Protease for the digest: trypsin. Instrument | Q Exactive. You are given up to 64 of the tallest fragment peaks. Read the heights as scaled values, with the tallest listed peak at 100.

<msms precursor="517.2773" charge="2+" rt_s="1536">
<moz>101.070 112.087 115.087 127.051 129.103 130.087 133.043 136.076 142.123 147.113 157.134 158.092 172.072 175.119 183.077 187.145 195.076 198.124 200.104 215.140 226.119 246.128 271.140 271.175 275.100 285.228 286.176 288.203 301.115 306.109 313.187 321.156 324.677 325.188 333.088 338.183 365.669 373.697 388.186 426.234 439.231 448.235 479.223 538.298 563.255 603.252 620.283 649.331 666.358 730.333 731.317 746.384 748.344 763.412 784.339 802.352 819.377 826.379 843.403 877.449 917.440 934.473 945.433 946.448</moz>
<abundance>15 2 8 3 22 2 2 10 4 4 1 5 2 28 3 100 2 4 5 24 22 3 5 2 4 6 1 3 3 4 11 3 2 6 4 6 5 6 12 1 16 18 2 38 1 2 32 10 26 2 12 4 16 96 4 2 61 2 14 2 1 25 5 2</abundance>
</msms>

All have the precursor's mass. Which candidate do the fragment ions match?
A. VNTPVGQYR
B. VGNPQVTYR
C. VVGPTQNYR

B.

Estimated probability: 99%
Ion assignments: 101.070 is immonium Q, 112.087 is immonium R-NH3, 129.103 is a2, 136.076 is immonium Y, 158.092 is y1-NH3, 172.072 is internal GN, 175.119 is y1, 198.124 is internal PQ-CO, 226.119 is internal PQ, 271.140 is b3, 321.156 is y2-NH3, 324.677 is y5-H2O²⁺, 325.188 is internal PQV, 338.183 is y2, 373.697 is y6-NH3²⁺, 426.234 is internal PQVT, 439.231 is y3, 479.223 is b5-NH3, 538.298 is y4, 649.331 is y5-NH3, 666.358 is y5, 746.384 is y6-NH3, 763.412 is y6, 877.449 is y7, 917.440 is y8-NH3, 934.473 is y8
Likely co-fragmented peptide: TLAQGDC[Carbamidomethyl]IR (2+, m/z 517.26): 215.140 is b2, 286.176 is b3, 288.203 is y2, 448.235 is y3, 620.283 is y5, 748.344 is y6, 819.377 is y7